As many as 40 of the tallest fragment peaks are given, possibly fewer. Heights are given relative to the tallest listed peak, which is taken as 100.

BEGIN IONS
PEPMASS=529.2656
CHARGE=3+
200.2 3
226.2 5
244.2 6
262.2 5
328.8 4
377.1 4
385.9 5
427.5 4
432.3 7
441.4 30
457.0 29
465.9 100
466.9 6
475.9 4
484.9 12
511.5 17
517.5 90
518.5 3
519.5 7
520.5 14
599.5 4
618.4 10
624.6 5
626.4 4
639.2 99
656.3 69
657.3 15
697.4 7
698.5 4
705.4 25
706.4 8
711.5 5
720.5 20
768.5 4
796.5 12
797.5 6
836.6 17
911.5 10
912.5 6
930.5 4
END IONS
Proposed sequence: RPEGSEPQSTQLEK
Estimated probability: 99%
Alternative assignments: none found
Mods: none
Molecular formula: C65H108N20O26
Monoisotopic mass: 1584.7744 Da
Backbone bonds with an ion: 7 of 13
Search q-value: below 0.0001
Order not fixed by the main ion series: R1-E6, L12-E13
Ions assigned:
m/z 465.9: y(8) 2+
m/z 639.2: b(6)-NH3
m/z 517.5: y(4)
m/z 656.3: b(6)
m/z 441.4: b(8) 2+
m/z 457.0: y(8)-H2O 2+
m/z 705.4: y(6)
m/z 720.5: b(13) 2+
m/z 657.3: b(6) 13C
m/z 484.9: b(9) 2+
m/z 618.4: y(5)
m/z 706.4: y(6) 13C
m/z 432.3: b(8)-H2O 2+
m/z 226.2: a(2)
m/z 711.5: b(13)-H2O 2+
m/z 377.1: b(7) 2+
m/z 328.8: b(6) 2+
m/z 930.5: y(8)
m/z 599.5: b(11) 2+
m/z 475.9: b(9)-H2O 2+
m/z 518.5: y(4) 13C

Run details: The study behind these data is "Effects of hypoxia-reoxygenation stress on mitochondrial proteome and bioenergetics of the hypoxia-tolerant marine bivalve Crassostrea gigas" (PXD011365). Organism(s): Magallana gigas. Recorded for this sample: material: gill mitochondria; extract: phosphoprotein-enriched mitochondrial proteins. Digestion: trypsin. Fragment masses are of low resolution, good to about 0.5 m/z.